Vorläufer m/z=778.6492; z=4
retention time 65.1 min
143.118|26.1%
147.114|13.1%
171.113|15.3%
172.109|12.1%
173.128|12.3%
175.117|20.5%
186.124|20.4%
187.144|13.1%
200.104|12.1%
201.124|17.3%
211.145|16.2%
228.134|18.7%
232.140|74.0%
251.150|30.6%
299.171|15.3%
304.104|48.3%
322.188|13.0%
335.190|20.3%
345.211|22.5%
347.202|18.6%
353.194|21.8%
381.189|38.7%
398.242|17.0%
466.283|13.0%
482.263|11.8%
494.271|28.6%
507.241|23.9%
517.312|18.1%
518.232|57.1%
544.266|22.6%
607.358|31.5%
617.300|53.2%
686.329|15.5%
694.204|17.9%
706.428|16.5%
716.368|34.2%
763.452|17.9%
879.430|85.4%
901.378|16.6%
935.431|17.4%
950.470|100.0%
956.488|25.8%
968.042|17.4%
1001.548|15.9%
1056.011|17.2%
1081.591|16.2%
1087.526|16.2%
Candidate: VSGHLLVGHTPVHFTDVDLHAYVVGNDGR
Conf.: very high
Other contenders: nothing close
Mass error: -0.3 ppm
Share of listed intensity explained: 60%
Cleavages seen: 15 of 28
Measured neutral mass: 3110.568 Da
Order not fixed by the main ion series: V1-H4, H9-T10, P11-D18, G25-D27
Ions assigned:
950.470,y9
879.430,y8
232.140,y2
518.232,y5
617.300,y6
381.189,b4
716.368,y7
607.358,b6
251.150,HL internal
494.271,b5
956.488,b18(2+)
544.266,y10(2+)
353.194,a4
175.117,y1
763.452,b8
1056.011,y19(2+)
706.428,b7
1087.526,y10
1001.548,b10
322.188,LHA internal

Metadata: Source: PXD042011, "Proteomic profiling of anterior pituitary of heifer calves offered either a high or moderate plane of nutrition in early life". The sample material stems from Bos taurus. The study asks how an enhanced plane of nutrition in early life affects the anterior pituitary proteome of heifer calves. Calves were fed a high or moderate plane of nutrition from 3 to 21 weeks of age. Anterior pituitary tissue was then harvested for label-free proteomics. Experimental condition: material: anterior pituitary; time: 21 weeks of age. For digestion, trypsin was used. MS instrument: Q Exactive HF | fragmentation: HCD.